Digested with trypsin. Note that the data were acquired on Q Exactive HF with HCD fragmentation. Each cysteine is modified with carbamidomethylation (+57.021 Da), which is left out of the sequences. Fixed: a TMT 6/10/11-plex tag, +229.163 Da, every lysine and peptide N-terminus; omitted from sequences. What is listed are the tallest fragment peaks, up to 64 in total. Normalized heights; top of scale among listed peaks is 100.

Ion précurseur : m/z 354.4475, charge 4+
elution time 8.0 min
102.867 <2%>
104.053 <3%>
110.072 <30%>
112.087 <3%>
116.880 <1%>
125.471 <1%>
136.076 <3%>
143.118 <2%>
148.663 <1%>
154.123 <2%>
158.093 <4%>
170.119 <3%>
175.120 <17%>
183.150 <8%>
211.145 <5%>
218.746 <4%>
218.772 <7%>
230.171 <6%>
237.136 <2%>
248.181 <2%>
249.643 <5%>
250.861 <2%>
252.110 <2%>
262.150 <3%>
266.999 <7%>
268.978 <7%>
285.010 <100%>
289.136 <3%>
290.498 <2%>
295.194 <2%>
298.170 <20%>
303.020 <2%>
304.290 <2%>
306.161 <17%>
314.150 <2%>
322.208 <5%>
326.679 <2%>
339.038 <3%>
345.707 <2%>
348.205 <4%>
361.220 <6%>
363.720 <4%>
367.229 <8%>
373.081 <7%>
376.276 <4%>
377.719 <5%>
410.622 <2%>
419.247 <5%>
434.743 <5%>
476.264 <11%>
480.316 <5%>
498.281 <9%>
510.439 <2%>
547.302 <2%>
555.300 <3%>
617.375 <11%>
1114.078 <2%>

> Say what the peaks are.
175.120 = y1 | 306.161 = y2 | 419.247 = y3 | 476.264 = y4 | 547.302 = y5 | 367.229 = b1 | 480.316 = b2 | 617.375 = b3 | 377.719 = b4++ | 434.743 = b5++ | 158.093 = y1-NH3 | 289.136 = y2-NH3 | 104.053 = imm M | 110.072 = imm H | 112.087 = imm R-NH3 | 230.171 = whole tag

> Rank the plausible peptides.
HLHHNAGIMR - 99%

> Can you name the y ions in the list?
y1, y2, y3, y4 and y5.

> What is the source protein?
Golgin B1 (Golgb1, G3V6A8), residues 2656 to 2665.